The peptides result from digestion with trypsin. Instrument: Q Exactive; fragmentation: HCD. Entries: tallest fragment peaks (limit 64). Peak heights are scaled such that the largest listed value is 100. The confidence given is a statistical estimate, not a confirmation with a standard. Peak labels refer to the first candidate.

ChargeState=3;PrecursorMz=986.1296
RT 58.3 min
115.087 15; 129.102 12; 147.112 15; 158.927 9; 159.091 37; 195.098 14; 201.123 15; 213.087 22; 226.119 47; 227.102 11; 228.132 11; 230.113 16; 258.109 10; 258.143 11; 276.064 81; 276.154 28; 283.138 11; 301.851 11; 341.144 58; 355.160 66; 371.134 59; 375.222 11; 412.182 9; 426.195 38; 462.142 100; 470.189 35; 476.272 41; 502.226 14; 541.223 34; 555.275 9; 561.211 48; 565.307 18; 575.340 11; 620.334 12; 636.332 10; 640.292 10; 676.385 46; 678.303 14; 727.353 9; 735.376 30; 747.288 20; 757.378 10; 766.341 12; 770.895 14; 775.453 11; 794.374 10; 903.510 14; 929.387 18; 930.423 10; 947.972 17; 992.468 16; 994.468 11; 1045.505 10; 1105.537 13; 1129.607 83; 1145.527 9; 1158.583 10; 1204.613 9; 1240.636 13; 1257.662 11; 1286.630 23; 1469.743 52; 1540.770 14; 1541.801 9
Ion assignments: y1-H2O 129.10; y1 147.11; imm. W 159.09; internal TV 201.12; internal DP 213.09; internal PQ 226.12; internal PE 227.10; internal QV 228.13; internal QE-CO 230.11; internal QE 258.11; y2-H2O 258.14; b2 276.06; y2 276.15; internal DPQ 341.14; internal PQE 355.16; y3 375.22; internal APDQ 412.18; internal PQEA 426.20; b3 462.14; internal DPQE 470.19; y4 476.27; internal WTVD 502.23; internal PEQVT 555.28; b4 561.21; y10^2 565.31; y5 575.34; y11-H2O^2 620.33; y6 676.39; y13^2 735.38; b5 747.29; y14^2 770.90; y7 775.45; y8 903.51; b7-H2O 929.39; y17^2 947.97; y20^2 1105.54; y10 1129.61; y11-NH3 1240.64; y11 1257.66; y13 1469.74; y14 1540.77
Top candidate: DC(cam)WVWTVDPQEAPDQPEQVTVTVEK
Confidence in the match: very high, 99%
Elemental formula: C130H194N32O45S; Monoisotopic mass: 2955.3597 Da; Error: +2.5 ppm; Matched intensity: 77%; Order taken from the database: D1-C2, T6-D8, P9-E11, P13-D14, P16-E17